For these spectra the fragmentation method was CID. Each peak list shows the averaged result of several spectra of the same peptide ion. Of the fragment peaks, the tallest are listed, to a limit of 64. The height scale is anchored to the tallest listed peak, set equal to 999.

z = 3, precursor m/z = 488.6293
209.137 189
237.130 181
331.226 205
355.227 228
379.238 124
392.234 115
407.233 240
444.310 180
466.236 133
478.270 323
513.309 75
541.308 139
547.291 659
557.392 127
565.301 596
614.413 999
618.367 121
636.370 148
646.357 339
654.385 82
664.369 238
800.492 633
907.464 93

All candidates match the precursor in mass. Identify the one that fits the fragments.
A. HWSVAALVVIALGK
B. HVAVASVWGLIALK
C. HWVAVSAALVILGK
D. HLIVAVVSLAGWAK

B, that is, HVAVASVWGLIALK. Matches among the b and y ions: 0 for A, 11 for B, 0 for C and 0 for D.

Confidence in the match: almost certain
Matched peaks:
614.413 y6+
547.291 b6-H2O+
800.492 y7+
565.301 b6+
646.357 b7-H2O+
478.270 b5+
407.233 b4+
664.369 b7+
355.227 int GLIA
331.226 y3+
209.137 a2+
237.130 b2+
444.310 y4+
636.370 a7+
557.392 y5+
379.238 a4+
392.234 y7-NH3++
907.464 b9+